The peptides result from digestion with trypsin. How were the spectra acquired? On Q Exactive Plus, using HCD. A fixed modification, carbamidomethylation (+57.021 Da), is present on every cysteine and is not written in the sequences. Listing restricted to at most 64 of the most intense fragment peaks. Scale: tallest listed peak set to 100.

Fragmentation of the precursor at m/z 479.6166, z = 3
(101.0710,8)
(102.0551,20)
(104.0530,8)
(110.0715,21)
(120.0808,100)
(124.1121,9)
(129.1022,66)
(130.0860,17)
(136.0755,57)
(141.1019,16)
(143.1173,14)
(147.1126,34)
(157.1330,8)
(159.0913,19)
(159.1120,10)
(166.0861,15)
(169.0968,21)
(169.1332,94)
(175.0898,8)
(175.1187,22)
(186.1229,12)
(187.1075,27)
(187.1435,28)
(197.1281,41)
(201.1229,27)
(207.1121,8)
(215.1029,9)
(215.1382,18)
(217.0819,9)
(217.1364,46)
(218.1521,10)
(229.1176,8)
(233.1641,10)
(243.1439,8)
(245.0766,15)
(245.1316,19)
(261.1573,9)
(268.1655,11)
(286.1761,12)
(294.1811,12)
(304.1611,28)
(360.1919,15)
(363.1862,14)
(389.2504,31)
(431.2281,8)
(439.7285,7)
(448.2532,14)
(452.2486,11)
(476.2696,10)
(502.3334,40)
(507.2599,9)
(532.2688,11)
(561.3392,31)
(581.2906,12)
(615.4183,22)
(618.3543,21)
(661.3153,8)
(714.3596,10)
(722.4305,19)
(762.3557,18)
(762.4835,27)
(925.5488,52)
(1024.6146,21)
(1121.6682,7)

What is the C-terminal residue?
Residue: lysine (K).

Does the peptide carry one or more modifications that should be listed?
No, there is none to report.

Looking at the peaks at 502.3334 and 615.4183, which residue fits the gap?
Gap: 113.0849 | Match: leucine or isoleucine (L/I) | Residue mass: 113.0841

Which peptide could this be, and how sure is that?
{"IMAPVYFILGGKK": "99%"}

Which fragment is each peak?
120.0808 is imm. F | 129.1022 is y1-18 | 136.0755 is imm. Y | 925.5488 is y8 | 217.1364 is a2 | 502.3334 is y5 | 147.1126 is y1 | 561.3392 is y10^2+ | 389.2504 is y4 | 762.4835 is y7 | 615.4183 is y6 | 1024.6146 is y9 | 245.1316 is b2 | 130.0860 is y1-17 | 360.1919 is internal-PVY | 268.1655 is internal-APV | 507.2599 is internal-PVYF | 243.1439 is internal-GGK | 431.2281 is internal-APVY | 104.0530 is imm. M | 1121.6682 is y10

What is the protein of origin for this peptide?
Acid ceramidase (Asah1, Q9WV54), residues 274 to 286.

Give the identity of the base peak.
At m/z 120.0808 the ion is imm. F, which denotes the immonium ion of phenylalanine.

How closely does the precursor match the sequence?
theoretical_mz=479.6160; error=+1.3 ppm.